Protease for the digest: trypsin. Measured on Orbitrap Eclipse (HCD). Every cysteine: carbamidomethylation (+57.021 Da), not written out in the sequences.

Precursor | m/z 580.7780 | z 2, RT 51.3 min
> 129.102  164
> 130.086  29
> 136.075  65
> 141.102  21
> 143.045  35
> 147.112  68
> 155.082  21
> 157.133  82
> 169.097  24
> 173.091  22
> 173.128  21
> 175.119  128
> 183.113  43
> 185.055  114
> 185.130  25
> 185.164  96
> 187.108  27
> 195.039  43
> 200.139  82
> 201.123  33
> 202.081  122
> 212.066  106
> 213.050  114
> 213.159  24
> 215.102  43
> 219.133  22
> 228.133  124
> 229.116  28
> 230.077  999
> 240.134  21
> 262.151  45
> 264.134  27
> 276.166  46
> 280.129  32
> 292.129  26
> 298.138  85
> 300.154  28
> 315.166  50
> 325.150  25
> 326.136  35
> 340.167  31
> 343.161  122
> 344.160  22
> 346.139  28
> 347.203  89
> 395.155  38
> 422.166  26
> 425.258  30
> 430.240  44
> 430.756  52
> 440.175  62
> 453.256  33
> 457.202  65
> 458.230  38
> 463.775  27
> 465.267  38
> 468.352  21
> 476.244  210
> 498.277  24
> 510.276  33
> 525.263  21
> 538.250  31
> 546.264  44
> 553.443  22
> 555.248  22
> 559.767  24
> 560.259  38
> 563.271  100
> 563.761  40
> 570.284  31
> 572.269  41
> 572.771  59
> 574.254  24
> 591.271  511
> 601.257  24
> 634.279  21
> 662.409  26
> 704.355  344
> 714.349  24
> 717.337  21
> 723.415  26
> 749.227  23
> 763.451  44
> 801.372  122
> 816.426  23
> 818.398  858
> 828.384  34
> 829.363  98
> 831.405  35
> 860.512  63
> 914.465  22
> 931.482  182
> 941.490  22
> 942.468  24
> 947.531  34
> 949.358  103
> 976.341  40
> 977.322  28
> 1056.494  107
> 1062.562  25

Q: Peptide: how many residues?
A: Number of residues: 10.

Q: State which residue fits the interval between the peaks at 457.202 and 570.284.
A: Subtraction gives 113.082, which matches the residue mass of leucine or isoleucine (L/I) (113.084).

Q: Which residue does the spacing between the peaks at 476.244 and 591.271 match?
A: The match is aspartate (D): gap 115.027, residue mass 115.027.

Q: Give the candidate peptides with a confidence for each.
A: DNINIDEATR
Confidence in the match: 99%

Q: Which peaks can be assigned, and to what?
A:
* 230.077 = b2
* 818.398 = y7
* 591.271 = y5
* 704.355 = y6
* 476.244 = y4
* 931.482 = y8
* 175.119 = y1
* 228.133 = internal NI
* 202.081 = a2
* 801.372 = y7-NH3
* 343.161 = b3
* 213.050 = b2-NH3
* 212.066 = b2-H2O
* 347.203 = y3
* 200.139 = internal NI-CO
* 457.202 = b4
* 440.175 = b4-NH3
* 315.166 = a3
* 276.166 = y2
* 572.269 = parent-NH3^2+
* 458.230 = y4-H2O
* 326.136 = b3-NH3
* 201.123 = internal ID-CO
* 570.284 = b5
* 229.116 = internal ID
* 325.150 = b3-H2O
* 173.091 = internal AT
* 155.082 = internal AT-H2O
Probably mixed in: VDSPTVTTTLK/2 at m/z 581.32, with y1 147.112, b2 215.102, y6 662.409, y7 763.451, y8 860.512, y9 947.531, y10 1062.562